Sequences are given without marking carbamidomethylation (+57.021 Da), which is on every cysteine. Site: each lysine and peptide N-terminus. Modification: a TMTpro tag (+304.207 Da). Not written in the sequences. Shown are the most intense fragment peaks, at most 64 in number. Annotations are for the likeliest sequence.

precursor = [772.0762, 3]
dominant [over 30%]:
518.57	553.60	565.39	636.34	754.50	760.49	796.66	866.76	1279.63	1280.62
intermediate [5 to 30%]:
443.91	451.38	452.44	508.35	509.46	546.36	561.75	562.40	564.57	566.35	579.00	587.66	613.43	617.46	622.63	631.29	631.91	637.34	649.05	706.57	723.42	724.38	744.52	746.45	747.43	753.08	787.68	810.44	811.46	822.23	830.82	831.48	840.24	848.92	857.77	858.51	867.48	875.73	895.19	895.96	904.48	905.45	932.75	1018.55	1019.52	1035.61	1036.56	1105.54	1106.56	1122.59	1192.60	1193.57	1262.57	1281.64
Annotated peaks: 565.39 = y3 | 866.76 = b15-H2O^2+ | 518.57 = y8^2+ | 1279.63 = b10 | 1280.62 = b10 isotope | 636.34 = y4 | 796.66 = b13^2+ | 566.35 = y3 isotope | 1035.61 = y8 | 508.35 = y2 | 904.48 = b6 | 1036.56 = y8 isotope | 451.38 = y1 | 746.45 = b4 | 723.42 = y5 | 875.73 = b15^2+ | 810.44 = y6 | 1018.55 = b7 | 637.34 = y4 isotope | 631.29 = b10-H2O^2+ | 1192.60 = b9 | 932.75 = b17^2+ or y17-H2O^2+ | 561.75 = y9^2+ | 905.45 = b6 isotope | 811.46 = y6 isotope | 546.36 = b2 | 1105.54 = b8 | 724.38 = y5 isotope | 649.05 = y11^2+ | 1019.52 = b7 isotope | 617.46 = b3 | 747.43 = b4 isotope | 753.08 = b12^2+ | 452.44 = y1 isotope | 1106.56 = b8 isotope | 830.82 = b14-H2O^2+ | 1122.59 = y9 | 1262.57 = b10-NH3
Ranking:
- QIAESANSSSPQSSAGGK: 99%
Mods: only the fixed ones; Mass error: +0.4 ppm; Explained intensity: 67%; From protein: Probable helicase with zinc finger domain (HELZ, P42694); Order not fixed by the main ion series: Q1-I2, S5-A6, P11-Q12

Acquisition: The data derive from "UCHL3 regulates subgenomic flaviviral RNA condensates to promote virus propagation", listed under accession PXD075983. The material is from Homo sapiens. Experimental condition: strain: HEK293; material: streptavidin pulldown of cell lysate; extract: biotinylated proteins (BASU proximity labelling, streptavidin enrichment); mixed conditions: ZIKV sfRNA-BoxB or control RNA motif, Zika virus or mock infection. The proteins underwent trypsin digestion. Data were collected with CID fragmentation on Q Exactive HF. The fragment scans are low resolution (about ±0.5 m/z).